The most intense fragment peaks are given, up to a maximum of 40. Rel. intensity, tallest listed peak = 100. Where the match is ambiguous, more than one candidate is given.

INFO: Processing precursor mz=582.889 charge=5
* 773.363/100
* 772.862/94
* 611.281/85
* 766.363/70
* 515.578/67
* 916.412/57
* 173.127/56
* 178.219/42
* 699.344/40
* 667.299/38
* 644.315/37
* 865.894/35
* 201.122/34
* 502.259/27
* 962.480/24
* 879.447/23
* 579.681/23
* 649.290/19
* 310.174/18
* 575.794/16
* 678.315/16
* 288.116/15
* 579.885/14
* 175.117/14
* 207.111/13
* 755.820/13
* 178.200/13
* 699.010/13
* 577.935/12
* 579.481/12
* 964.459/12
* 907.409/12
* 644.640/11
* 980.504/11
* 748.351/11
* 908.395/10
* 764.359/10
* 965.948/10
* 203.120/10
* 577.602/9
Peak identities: y1 +R 175.12, y7++ 502.26, y8++ +F 575.79, y9++ +H 644.32, y11++ +PC[+57.0215] 772.86, y11+++ 515.58, y13++ +GE 865.89, y13+++ 577.60, y14++ +T 916.41, y14+++ 611.28, y15++ +V 965.95, b6 667.30, b7 +V 766.36, b8 +L 879.45, b9 +T 980.50, y11-NH3++ 764.36, y14-H2O++ 907.41, b6-H2O 649.29, b7-H2O 748.35, b9-H2O 962.48, precursor-NH3^5 579.48, TV-CO internal 173.13, TV internal 201.12, TGE internal 288.12, y13+++ 13C 577.94, precursor-NH3^5 13C 579.68, precursor-NH3^5 13C2 579.89, y11++ 13C 773.36
Leading candidate: AEEHTVVLTVTGEPC[+57.0215]HFPFQYHRR
Confidence: fairly high
Calculated mass: 2909.4031 Da; Share of listed intensity explained: 82%; Bond coverage: 11 of 23; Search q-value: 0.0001; Observed mass: 2909.409 Da

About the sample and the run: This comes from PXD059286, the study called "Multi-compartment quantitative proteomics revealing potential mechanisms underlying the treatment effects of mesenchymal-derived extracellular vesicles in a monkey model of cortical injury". The sample was obtained from Macaca mulatta. Recorded for this sample: material: depleted plasma; health: cortical injury of primary motor cortex; time: 14 days after injury (before second infusion). Cleaved with trypsin. Instrument and fragmentation method: Orbitrap Fusion Lumos, HCD.